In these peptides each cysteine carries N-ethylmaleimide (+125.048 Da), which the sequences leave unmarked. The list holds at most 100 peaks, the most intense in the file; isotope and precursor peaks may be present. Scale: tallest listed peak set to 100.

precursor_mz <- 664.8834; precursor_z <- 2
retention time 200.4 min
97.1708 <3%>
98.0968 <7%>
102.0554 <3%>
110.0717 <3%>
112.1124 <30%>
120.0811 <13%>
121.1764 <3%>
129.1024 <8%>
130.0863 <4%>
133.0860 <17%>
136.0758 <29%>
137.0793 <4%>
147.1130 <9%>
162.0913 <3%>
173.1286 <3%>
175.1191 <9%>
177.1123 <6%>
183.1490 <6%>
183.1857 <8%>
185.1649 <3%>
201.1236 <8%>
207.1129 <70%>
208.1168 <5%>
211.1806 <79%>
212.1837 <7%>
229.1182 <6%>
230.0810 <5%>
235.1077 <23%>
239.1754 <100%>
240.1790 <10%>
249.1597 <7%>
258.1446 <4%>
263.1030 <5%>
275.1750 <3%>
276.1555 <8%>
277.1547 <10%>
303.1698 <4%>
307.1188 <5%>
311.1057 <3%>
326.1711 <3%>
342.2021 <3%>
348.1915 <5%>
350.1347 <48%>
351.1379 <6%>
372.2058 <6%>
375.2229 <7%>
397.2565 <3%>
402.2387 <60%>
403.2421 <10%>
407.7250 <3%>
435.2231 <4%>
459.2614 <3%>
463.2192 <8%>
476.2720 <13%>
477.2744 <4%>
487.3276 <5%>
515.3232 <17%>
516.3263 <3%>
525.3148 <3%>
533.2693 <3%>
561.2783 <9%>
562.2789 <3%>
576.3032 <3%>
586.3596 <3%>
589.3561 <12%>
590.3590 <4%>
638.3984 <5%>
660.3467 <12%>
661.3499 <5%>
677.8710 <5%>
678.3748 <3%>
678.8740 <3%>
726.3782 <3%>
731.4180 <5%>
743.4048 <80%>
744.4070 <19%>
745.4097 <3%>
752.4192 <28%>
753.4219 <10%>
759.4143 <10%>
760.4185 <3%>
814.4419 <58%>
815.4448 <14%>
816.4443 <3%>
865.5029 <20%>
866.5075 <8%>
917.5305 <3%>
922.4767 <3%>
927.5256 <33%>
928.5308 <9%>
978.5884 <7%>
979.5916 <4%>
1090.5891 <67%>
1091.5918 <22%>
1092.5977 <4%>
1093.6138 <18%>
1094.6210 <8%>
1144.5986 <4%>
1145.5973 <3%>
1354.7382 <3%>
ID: [Delta:H(2)C(2)]-VLYIAPITQER [moderate]
Marked peaks: y1 175.1191; y4 533.2693; y6 743.4048; y6++ 372.2058; y7 814.4419; y7++ 407.7250; y8 927.5256; y9 1090.5891; b2 239.1754; b3 402.2387; b4 515.3232; b5 586.3596; y6-NH3 726.3782; a1 98.0968; a2 211.1806; a4 487.3276; int LY-CO 249.1597; int LY 277.1547; int YIA 348.1915; E immonium 102.0554; Y immonium 136.0758; Y immonium isotope 137.0793; a2 isotope 212.1837; b2 isotope 240.1790; b3 isotope 403.2421; b4 isotope 516.3263; y6 isotope 744.4070; y6 2nd isotope 745.4097; y7 isotope 815.4448; y7 2nd isotope 816.4443; y8 isotope 928.5308; y9 isotope 1091.5918; y9 2nd isotope 1092.5977

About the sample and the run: Source species: Drosophila melanogaster. Experimental condition: strain: S2R+; material: cells; genotype: control knockdown (lacZ dsRNA). Cleavage enzyme: trypsin. Acquisition details: instrument Q Exactive Plus, fragmentation HCD.